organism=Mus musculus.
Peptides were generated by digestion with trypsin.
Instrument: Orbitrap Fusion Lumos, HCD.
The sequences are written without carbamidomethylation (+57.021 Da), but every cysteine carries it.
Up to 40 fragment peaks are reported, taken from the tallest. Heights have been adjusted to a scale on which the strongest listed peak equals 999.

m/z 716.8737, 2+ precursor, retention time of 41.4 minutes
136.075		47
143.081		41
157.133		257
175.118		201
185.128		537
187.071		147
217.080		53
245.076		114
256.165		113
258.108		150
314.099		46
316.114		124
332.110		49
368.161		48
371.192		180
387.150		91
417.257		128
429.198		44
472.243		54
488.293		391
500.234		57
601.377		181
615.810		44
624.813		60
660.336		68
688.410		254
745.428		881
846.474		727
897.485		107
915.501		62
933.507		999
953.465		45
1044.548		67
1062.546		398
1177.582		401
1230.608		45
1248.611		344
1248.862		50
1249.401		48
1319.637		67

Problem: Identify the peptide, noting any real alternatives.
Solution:
  LAADESTGSIAK[GG]R (0.99)

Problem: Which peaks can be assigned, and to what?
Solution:
int AA	143.081
a2	157.133
y1	175.118
b2	185.128
int AD	187.071
int ES	217.080
int DE	245.076
b3	256.165
int AAD	258.108
int DES-H2O	314.099
int ADE	316.114
int DES	332.110
b4	371.192
int AADE	387.150
y2	417.257
y3	488.293
b5	500.234
y4	601.377
y11-H2O²⁺	615.810
y11²⁺	624.813
y12²⁺	660.336
y5	688.410
y6	745.428
y7	846.474
y8-H2O	915.501
y8	933.507
y9-H2O	1044.548
y9	1062.546
y10	1177.582
y11-H2O	1230.608
y11	1248.611
y12	1319.637

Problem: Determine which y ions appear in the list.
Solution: y1, y2, y3, y4, y5, y6, y7, y8, y9, y10, y11 and y12.

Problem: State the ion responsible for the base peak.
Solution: The signal at m/z 933.507 corresponds to y8, namely the last 8 residues (STGSIAKR), charge 1+.

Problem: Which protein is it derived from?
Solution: Fructose-bisphosphate aldolase A (Aldoa, P05064), residues 31 to 43; number of other genes with the same peptide: 1.